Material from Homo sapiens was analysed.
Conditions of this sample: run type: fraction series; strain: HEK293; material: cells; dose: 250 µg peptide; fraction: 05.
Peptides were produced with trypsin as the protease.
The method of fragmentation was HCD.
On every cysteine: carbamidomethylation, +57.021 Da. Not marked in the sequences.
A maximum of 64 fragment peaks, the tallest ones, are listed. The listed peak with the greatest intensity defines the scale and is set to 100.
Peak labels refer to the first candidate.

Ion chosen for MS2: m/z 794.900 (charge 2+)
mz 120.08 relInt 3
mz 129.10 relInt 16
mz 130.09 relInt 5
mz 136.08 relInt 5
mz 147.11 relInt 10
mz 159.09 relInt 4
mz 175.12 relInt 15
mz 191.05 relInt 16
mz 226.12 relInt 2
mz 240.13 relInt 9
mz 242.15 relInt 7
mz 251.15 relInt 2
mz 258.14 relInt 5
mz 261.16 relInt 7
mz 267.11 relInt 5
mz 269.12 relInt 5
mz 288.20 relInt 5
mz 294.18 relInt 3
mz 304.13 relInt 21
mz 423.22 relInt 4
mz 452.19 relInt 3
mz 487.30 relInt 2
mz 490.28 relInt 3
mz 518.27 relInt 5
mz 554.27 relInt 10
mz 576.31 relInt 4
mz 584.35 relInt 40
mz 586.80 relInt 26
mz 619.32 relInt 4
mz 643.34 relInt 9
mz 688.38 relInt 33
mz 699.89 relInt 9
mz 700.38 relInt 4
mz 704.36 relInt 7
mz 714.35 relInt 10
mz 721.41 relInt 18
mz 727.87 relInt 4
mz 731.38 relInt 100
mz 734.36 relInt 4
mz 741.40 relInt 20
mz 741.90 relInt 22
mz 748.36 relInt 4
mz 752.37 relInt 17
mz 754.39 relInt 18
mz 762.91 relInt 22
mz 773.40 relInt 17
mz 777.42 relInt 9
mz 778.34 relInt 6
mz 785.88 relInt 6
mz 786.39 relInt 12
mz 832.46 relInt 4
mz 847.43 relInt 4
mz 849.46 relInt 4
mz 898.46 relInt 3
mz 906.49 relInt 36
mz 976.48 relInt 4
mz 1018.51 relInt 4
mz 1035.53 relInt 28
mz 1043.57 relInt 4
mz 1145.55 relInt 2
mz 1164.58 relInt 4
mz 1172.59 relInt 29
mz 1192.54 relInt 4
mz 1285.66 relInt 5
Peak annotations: y5 at 584.35; y8 at 906.49; y10 at 1172.59; y9 at 1035.53; y10++ at 586.80; precursor-CH4SO++ at 762.91; b2 at 304.13; y6 at 721.41; b1 at 191.05; y1 at 175.12; precursor-NH3++ at 786.39; b4 at 554.27; y11++ at 643.34; y12++ at 699.89; b2-CH4SO at 240.13; int QL at 242.15; y9++ at 518.27; y11 at 1285.66; int HE at 267.11; y2 at 288.20; y9-NH3 at 1018.51; y7 at 849.46; b5-CH4SO at 619.32; b4-CH4SO at 490.28; int HEGQ at 452.19; int LH at 251.15; y4 at 487.30
Likeliest peptide: (+43.01)-M(+15.99)LLHEGQHPAQLR
Assignment confidence: 99%
Chemical formula: C67H109N23O20S; Matched intensity: 48%; Bonds covered: 11 of 12; Source protein: Pyrroline-5-carboxylate reductase 3 (PYCR3, Q53H96); Residues whose order the peaks leave open: A10-Q11